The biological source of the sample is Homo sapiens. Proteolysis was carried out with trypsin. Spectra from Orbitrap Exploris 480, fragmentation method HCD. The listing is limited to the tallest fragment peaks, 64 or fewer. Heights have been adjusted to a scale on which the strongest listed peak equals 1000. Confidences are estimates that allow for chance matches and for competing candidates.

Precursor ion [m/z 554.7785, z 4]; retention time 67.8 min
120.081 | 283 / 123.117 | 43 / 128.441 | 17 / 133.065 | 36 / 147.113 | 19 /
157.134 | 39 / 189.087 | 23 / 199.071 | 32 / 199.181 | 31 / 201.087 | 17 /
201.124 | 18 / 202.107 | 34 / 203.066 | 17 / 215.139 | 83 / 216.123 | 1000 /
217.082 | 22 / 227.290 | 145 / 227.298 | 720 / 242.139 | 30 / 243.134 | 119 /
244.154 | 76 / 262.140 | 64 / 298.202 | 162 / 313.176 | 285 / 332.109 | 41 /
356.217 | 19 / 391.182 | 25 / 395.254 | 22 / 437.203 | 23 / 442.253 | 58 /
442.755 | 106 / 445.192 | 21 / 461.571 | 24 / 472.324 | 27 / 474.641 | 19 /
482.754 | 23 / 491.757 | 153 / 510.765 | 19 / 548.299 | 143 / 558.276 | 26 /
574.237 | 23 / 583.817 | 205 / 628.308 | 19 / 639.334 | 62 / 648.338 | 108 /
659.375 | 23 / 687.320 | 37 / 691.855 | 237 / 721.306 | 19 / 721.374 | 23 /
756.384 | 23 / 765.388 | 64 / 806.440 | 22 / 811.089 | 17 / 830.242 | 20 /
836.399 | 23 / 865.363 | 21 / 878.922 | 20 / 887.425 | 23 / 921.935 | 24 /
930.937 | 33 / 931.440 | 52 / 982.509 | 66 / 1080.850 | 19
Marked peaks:
| m/z | ion |
|---|---|
| 147.113 | y1 +K |
| 262.140 | y2 +D |
| 391.182 | y3 +E |
| 982.509 | y9 |
| 491.757 | y9^2 |
| 548.299 | y10^2 +I |
| 583.817 | y11^2 +A |
| 648.338 | y12^2 +E |
| 691.855 | y13^2 +S |
| 461.571 | y13^3 |
| 765.388 | y14^2 +F |
| 887.425 | y16^2 +DE |
| 930.937 | y17^2 +S |
| 243.134 | b2 +LE |
| 356.217 | b3 +I |
| 558.276 | b5 +SD |
| 687.320 | b6 +E |
| 482.754 | y9-18^2 |
| 639.334 | y12-18^2 |
| 756.384 | y14-18^2 |
| 921.935 | y17-18^2 |
| 215.139 | a2 |
| 332.109 | int(SDE) |
| 445.192 | int(EISD) |
| 120.081 | immonium F |
| 931.440 | y17^2 isotope |
Suggested sequence: LEISDEFSEAIGALRGHEDK - confident
Formula: C95H150N26O35; Calculated monoisotopic mass: 2215.0757 Da; Precursor mass error: +4.1 ppm; Cleavages seen: 13 of 19; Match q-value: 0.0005; Protein match: EH domain-containing protein 2 (EHD2, Q9NZN4); Location: 194-213; Residues the ladder does not order: L1-E2, G12-H17